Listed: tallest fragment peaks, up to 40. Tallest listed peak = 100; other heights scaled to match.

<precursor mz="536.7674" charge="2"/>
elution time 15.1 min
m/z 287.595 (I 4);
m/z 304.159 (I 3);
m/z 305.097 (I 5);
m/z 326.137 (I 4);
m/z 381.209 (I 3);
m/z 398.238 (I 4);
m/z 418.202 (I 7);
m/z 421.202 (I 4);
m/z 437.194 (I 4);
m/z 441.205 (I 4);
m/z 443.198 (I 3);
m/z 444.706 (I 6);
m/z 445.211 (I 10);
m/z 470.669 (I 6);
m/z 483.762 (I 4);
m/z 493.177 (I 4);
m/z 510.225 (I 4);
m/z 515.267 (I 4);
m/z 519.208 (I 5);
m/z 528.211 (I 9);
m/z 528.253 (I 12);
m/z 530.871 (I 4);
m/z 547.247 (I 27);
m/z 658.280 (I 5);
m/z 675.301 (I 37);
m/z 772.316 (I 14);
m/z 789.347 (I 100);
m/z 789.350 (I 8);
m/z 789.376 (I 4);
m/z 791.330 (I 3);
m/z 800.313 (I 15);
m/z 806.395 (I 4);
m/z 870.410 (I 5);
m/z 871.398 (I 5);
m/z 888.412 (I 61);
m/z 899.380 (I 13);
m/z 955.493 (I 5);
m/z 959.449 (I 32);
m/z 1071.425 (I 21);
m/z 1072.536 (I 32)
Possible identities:
1. LAVNQENER, probability 99%
Chemical formula: C43H73N15O17
Calculated monoisotopic mass: 1071.5309 Da
Precursor error: -9.9 ppm
Explained intensity: 69%
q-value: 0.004
Protein: Alpha-actinin-2 (Actn2, Q9JI91)
Position in protein: 273-281
Species: Mus musculus
Precursor neutral mass: 1071.520 Da
Stretches of unproven order: E8-R9
Fragment matches: 304.159 y(2); 418.202 y(3); 547.247 y(4); 675.301 y(5); 789.347 y(6); 888.412 y(7); 444.706 y(7)^2; 959.449 y(8); 398.238 b(4); 658.280 y(5)-NH3; 772.316 y(6)-NH3; 870.410 y(7)-H2O; 381.209 b(4)-NH3; 528.253 precursor-NH3^2; 1072.536 precursor

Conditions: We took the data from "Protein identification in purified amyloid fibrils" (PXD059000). The sample was sourced from Mus musculus. Recorded for this sample: health: AL amyloidosis; material: heart; extract: purified amyloid fibrils. The proteins had been digested by trypsin. Spectra from timsTOF Pro 2.